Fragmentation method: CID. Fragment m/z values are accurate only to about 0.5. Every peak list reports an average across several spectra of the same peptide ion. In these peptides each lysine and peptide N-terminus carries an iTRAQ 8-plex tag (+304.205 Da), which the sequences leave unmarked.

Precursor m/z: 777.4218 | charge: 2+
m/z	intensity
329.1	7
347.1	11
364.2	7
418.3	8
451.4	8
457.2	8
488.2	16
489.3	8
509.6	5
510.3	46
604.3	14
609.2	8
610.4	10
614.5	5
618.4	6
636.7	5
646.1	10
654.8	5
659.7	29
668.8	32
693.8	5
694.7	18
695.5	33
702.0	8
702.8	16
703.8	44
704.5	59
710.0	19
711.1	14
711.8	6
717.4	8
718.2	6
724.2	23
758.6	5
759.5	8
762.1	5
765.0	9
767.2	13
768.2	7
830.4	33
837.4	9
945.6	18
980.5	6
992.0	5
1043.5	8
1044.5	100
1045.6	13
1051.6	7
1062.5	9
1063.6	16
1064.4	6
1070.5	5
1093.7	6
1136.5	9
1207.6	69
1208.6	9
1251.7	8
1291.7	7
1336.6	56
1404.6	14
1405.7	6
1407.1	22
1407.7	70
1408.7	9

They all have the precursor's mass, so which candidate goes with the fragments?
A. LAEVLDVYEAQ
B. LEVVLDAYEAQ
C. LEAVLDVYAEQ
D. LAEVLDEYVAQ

Option A. Number of matched b and y ions: 16 for A, 9 for B, 14 for C and 12 for D.

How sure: near certain, 99%
Peaks accounted for: y3-H2O at 329.1 | y3 at 347.1 | b1 at 418.3 | y4 at 510.3 | y5 at 609.2 | b3 at 618.4 | b4 at 717.4 | y6 at 724.2 | b5 at 830.4 | y7 at 837.4 | b6 at 945.6 | b7 at 1044.5 | b7 iso1 at 1045.6 | y10 at 1136.5 | b8 at 1207.6 | b8 iso1 at 1208.6 | b9 at 1336.6 | b10 at 1407.7 | b10 iso1 at 1408.7